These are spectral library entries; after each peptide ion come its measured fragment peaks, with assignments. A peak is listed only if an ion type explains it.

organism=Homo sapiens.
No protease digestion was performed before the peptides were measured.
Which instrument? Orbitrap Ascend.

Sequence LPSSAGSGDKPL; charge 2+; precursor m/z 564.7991
183.149	92	a(2)
229.155	411	y(2)
673.353	151	y(7)
772.352	113	b(9)
831.424	140	y(9)
900.444	206	b(10)
918.456	452	y(10)
997.496	186	b(11)
1128.591	999	precursor
Conf.: 99%

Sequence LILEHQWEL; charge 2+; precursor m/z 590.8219
110.072	155	imm. H
132.102	163	y(1)
199.181	999	a(2)
227.176	267	b(2)
243.135	213	y(2)-H2O
266.125	120	int HQ
380.192	107	int LEH
508.252	299	int LEHQ
694.328	196	y(5)-H2O
712.341	162	y(5)
734.421	141	b(6)
823.372	427	y(6)-H2O
841.382	135	y(6)
920.493	281	b(7)
936.461	124	y(7)-H2O
954.471	647	y(7)
1049.541	144	b(8)
Conf.: 99%

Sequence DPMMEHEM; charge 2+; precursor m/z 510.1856
110.072	178	imm. H
150.059	157	y(1)
185.092	692	a(2)
213.087	181	b(2)
398.148	254	y(3)-H2O
416.159	224	y(3)
452.672	407	y(7)(2+)
527.189	218	y(4)-H2O
545.205	229	y(4)
676.244	795	y(5)
807.284	999	y(6)
Conf.: 99%

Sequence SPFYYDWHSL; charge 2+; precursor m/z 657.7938
110.072	242	imm. H
120.081	972	imm. F
132.102	196	y(1)
136.076	465	imm. Y
157.098	581	a(2)
185.092	287	b(2)
217.133	208	int PF-CO
245.129	175	int PF
324.145	133	int WH
332.161	578	b(3)
338.183	131	y(3)-H2O
356.194	145	y(3)
542.271	200	y(4)
605.276	138	y(9)-H2O(2+)
614.278	197	y(9)(2+)
820.364	487	y(6)
983.430	576	y(7)
1130.494	442	y(8)
1314.584	999	precursor
Conf.: 99%

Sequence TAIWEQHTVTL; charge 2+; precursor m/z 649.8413
132.102	77	y(1)
145.097	611	a(2)
159.092	173	imm. W
173.092	366	b(2)
233.150	609	y(2)
286.177	133	b(3)
496.215	107	int EQHT
570.326	94	y(5)
581.248	110	int WEQH
809.417	103	y(7)-H2O
827.432	116	y(7)
866.420	82	b(7)
949.460	109	b(8)-H2O
967.466	93	b(8)
995.499	184	y(8)-H2O
1013.508	999	y(8)
1048.523	383	b(9)-H2O
1066.536	250	b(9)
1126.592	265	y(9)
1167.579	122	b(10)
Conf.: 99%